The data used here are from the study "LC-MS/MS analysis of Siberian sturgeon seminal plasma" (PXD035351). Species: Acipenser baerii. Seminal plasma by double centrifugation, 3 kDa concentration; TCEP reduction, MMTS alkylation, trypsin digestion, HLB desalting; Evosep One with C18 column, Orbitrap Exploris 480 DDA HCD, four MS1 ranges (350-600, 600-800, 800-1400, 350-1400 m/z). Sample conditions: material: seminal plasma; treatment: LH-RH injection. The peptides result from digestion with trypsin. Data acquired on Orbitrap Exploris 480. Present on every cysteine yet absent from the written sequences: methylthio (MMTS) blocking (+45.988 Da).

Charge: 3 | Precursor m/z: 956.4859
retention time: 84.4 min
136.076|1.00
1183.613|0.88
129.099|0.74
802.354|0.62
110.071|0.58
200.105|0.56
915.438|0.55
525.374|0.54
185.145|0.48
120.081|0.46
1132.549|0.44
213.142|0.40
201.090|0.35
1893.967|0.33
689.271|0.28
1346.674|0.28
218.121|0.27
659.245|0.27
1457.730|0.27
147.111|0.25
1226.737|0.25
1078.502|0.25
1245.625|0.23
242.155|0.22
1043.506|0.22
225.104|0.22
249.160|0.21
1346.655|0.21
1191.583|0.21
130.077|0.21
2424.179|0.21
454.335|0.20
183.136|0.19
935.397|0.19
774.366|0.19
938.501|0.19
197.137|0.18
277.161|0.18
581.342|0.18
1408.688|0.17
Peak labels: 581.342 (y5), 1132.549 (y10), 1245.625 (y11), 1408.688 (y12), 454.335 (b4), 525.374 (b5), 1183.613 (b11), 1346.674 (b12), 2424.179 (b21), 659.245 (int(PDNM(ox)NA)), 110.071 (immonium H), 136.076 (immonium Y)
ID: KLVLAPDNM(ox)NAYLYLGAEYMHIIQA
Confidence: fairly high
Close rivals: KLVLAP(ox)DNMNAYLYLGAEYMHIIQA [very low]
Positional isomers that this scan does not fully resolve.
Mods: oxidation on M9 | Elemental formula: C131H203N31O37S2 | Calculated mass: 2866.4398 Da | Share of listed intensity explained: 36% | Bond coverage: 9 of 24 | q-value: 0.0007 | Measured neutral mass: 2866.436 Da | Peptide ends: one end was not made by the enzyme | Order taken from the database: K1-L4, P6-A11, G16-M20, I22-A25